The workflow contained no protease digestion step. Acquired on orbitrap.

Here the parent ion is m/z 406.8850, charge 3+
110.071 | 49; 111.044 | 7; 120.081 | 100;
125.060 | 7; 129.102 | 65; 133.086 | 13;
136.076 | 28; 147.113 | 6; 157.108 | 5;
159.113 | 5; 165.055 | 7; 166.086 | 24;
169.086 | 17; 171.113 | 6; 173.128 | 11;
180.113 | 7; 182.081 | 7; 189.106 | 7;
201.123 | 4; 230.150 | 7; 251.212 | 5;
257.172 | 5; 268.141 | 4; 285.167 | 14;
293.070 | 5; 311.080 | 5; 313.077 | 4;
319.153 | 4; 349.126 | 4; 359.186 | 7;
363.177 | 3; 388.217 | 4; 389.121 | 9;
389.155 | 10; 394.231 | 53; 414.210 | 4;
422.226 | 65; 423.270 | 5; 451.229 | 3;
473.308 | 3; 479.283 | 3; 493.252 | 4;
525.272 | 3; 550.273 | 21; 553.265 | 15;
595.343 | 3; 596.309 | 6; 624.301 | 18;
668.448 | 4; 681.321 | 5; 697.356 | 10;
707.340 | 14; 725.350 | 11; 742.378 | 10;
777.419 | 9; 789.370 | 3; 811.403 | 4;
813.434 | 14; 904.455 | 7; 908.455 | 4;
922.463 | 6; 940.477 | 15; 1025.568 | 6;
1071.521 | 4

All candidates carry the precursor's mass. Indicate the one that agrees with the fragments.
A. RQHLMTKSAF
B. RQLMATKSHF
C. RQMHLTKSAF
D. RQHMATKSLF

D, that is, RQHMATKSLF.

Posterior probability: 0.99
Labelled peaks:
* 166.086 = y1
* 595.343 = y5
* 285.167 = b2
* 422.226 = b3
* 553.265 = b4
* 624.301 = b5
* 725.350 = b6
* 363.177 = b6 2+
* 940.477 = b8
* 268.141 = b2-NH3
* 707.340 = b6-H2O
* 922.463 = b8-H2O
* 257.172 = a2
* 394.231 = a3
* 525.272 = a4
* 596.309 = a5
* 697.356 = a6
* 173.128 = int SL-CO
* 201.123 = int SL
* 230.150 = int TK
* 388.217 = int ATKS
* 110.071 = Imm-H
* 120.081 = Imm-F